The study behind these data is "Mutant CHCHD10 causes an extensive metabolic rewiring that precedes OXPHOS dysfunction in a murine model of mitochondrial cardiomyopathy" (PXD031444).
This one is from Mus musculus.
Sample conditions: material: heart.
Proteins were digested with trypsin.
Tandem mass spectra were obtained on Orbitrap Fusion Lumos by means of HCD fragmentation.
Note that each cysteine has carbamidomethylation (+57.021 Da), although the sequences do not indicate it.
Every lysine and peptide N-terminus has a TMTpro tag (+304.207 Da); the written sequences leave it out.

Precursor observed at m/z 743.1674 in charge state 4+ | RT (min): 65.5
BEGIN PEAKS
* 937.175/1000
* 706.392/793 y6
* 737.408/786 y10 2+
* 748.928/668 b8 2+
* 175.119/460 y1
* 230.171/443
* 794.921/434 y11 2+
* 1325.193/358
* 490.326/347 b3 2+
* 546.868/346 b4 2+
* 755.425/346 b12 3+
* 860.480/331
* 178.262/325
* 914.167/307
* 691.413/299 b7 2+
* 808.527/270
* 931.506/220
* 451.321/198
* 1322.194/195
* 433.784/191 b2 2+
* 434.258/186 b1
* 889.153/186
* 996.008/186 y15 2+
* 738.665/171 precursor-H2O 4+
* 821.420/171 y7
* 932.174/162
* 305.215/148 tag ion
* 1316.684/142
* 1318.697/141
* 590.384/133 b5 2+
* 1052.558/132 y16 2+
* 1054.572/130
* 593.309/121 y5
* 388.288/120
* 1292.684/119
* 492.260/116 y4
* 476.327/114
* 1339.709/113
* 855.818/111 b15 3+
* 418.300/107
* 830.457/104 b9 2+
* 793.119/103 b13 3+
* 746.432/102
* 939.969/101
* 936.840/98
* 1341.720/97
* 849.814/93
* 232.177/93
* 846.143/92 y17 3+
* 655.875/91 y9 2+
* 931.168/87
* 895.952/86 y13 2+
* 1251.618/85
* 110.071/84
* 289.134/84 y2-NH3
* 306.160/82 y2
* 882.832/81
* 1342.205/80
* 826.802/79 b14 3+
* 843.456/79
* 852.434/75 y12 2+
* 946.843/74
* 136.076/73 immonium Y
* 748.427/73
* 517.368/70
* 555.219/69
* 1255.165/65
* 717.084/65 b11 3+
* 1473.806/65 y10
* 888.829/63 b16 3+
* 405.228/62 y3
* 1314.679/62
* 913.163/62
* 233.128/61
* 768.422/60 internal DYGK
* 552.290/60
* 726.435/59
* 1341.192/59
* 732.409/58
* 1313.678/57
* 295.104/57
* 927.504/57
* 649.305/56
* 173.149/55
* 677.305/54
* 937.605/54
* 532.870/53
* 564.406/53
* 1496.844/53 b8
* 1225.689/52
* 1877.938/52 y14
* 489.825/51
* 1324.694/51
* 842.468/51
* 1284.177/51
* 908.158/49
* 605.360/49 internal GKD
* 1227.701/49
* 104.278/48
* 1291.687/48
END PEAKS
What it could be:
1. EKILSSDDYGKDLTSVMR: 99%
PTMs: only the fixed ones
Error: +1.5 ppm
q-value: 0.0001
Source protein: Spectrin beta chain, non-erythrocytic 1 (Sptbn1, Q62261)
Residues: 658-675
Species: Mus musculus
Observed mass: 2968.640 Da
Order not shown by the fragments: G10-K11